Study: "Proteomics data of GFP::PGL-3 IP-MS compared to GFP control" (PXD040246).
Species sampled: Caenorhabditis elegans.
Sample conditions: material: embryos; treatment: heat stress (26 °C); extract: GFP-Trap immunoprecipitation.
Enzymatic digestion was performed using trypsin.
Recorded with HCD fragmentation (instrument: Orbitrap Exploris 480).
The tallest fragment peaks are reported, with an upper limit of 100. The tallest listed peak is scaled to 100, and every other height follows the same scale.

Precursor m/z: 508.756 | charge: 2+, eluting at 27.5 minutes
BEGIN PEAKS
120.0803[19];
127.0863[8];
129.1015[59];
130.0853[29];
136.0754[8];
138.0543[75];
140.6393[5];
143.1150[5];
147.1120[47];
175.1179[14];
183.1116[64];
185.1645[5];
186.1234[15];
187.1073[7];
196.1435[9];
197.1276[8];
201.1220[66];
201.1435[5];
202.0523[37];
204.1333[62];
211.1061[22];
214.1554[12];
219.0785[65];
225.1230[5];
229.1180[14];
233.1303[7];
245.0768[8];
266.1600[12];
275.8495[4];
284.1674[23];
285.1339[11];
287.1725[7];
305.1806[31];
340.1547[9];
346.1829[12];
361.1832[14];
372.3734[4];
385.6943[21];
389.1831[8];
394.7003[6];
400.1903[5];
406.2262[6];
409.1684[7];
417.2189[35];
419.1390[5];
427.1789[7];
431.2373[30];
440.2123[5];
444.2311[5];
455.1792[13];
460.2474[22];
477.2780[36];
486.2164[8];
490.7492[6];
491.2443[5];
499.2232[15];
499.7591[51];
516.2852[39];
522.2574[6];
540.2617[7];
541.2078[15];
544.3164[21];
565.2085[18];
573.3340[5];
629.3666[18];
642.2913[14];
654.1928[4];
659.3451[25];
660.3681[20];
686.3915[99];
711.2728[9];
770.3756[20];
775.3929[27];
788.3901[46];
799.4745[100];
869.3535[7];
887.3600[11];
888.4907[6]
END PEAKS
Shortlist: {"EVEDIFHK": 0.99}
PTMs: none; Formula: C46H69N11O15; Bond coverage: 7 of 7; Species: Caenorhabditis elegans; Precursor neutral mass: 1015.497 Da
Fragment assignments:
immonium F	120.0803
y1-H2O	129.1015
y1-NH3	130.0853
y1	147.1120
a2	201.1220
b2-H2O	211.1061
b2	229.1180
y2-H2O	266.1600
y2	284.1674
b3-H2O	340.1547
y6-H2O++	385.6943
y6++	394.7003
y3	431.2373
y7++	444.2311
b4-H2O	455.1792
y4	544.3164
y5	659.3451
y6-H2O	770.3756
y6	788.3901